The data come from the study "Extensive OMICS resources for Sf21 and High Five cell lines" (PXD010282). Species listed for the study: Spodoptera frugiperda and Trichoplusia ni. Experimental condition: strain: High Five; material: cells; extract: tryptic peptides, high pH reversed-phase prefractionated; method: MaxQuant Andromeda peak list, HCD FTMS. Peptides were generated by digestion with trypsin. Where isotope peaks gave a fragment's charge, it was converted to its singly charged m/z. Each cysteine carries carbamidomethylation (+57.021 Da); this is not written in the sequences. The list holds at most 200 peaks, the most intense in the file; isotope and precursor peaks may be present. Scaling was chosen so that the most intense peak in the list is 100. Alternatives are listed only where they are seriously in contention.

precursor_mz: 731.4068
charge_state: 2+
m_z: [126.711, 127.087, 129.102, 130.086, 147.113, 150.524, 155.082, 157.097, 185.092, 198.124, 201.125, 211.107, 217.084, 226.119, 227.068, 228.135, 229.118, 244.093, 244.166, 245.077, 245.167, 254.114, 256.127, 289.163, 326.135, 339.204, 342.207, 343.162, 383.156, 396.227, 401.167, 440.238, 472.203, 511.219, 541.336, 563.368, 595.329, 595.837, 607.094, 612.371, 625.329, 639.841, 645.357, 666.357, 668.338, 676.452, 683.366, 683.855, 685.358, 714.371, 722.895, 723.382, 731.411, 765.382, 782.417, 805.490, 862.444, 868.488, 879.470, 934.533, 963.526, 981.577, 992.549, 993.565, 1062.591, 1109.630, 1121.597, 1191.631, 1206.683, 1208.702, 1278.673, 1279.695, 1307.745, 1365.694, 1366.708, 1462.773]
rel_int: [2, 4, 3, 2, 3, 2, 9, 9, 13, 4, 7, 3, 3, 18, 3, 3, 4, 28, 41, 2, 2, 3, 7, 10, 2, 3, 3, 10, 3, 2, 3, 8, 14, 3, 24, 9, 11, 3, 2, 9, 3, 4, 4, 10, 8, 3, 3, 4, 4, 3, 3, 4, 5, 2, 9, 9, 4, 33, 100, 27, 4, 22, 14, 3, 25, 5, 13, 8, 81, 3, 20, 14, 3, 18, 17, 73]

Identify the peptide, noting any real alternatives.
  GPTPQLGQAAPSLPK | confident, 99%

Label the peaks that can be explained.
y1 = 147.113 | y2 = 244.166 | y5 = 541.336 | y6 = 612.371 | y7^2 = 342.207 | y9 = 868.488 | y10 = 981.577 | y11 = 1109.630 | y12 = 1206.683 | y13 = 1307.745 | b2 = 155.082 | b3 = 256.127 | y1-18 = 129.102 | y1-17 = 130.086 | y12-17^2 = 595.329 | y13-18^2 = 645.357 | a2 = 127.087 | a3 = 228.135 | precursor-17^2 = 722.895 | precursor^2 = 731.411 | int PQL = 339.204 | int PQLG = 396.227 | y2 13C = 245.167

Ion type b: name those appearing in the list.
b2 and b3.

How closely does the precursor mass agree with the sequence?
Calculated m/z: 731.4066; error: +0.2 ppm.

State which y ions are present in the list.
y1, y2, y5, y6, y7, y9, y10, y11, y12 and y13.